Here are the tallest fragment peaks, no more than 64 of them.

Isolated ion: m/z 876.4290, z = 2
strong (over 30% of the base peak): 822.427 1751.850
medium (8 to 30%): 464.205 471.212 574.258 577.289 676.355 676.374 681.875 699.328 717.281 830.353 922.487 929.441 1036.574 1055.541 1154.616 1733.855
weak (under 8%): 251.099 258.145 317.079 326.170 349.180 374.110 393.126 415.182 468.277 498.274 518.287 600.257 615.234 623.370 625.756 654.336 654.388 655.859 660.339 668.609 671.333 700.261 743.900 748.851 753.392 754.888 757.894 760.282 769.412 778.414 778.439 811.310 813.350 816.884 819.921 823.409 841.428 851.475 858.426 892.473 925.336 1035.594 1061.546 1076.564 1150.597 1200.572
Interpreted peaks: y(3) +SSR = 349.180, y(4) +D = 464.205, y(5) +I = 577.289, y(6) +V = 676.355, y(8) +VF = 922.487, y(9)++ +L = 518.287, y(10) +D = 1150.597, b(7) = 717.281, b(8) +L = 830.353, b(9) +V = 929.441, y(14)-H2O++ = 743.900, b(4)-H2O = 374.110, precursor = 1751.850, int PLD = 326.170
Potential peptides:
  C[+57.0215]SSGPLDLVFVIDSSR: 0.99
Error: -7.2 ppm | Backbone bonds with an ion: 8 of 15 | Protein: Matrilin-4 (MATN4, A0AAA9SCN4) | Protein positions: 28-43

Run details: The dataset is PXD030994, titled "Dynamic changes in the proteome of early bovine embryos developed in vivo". Origin (species): Bos taurus. Recorded for this sample: strain: Holstein (donor dams); material: pooled embryos; setting: developed in vivo; time: blastocyst. The proteins were cleaved with trypsin. Instrument for these spectra: timsTOF Pro.